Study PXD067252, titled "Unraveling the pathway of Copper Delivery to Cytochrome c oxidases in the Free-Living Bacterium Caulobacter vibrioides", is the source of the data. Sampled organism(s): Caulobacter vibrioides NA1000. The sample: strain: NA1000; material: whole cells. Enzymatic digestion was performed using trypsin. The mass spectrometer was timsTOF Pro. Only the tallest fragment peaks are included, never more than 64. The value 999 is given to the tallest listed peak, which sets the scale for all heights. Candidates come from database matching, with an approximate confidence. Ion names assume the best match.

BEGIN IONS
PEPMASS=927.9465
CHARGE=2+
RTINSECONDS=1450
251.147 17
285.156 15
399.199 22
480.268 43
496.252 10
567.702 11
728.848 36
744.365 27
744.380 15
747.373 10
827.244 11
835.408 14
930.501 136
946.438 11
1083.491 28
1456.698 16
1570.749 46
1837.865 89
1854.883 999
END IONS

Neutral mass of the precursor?
From (m/z − 1.00728) × 2 we get 1853.878 Da.

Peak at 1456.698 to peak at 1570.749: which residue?
The residue matching the gap of 114.051 is asparagine (N), residue mass 114.043.

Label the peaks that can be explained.
480.268 is y4; 744.380 is y6 +YT; 946.438 is y8 +SD; 1083.491 is y9 +H; 1456.698 is y12 +PYL; 728.848 is y12^2+; 1570.749 is y13 +N; 835.408 is y14^2+ +V; 285.156 is b3 +NAV; 399.199 is b4 +N; 496.252 is b5 +P; 1854.883 is precursor

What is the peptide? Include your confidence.
NAVNPYLHSDYTPAHR [confident, 99%]

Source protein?
Signal peptide peptidase A (sppA, A0A0H3C8B4), residues 190 to 205.

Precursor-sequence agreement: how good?
The deviation from the calculated m/z of 927.9477 is -1.3 ppm.

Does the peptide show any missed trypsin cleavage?
None present.

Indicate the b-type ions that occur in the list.
b3, b4 and b5.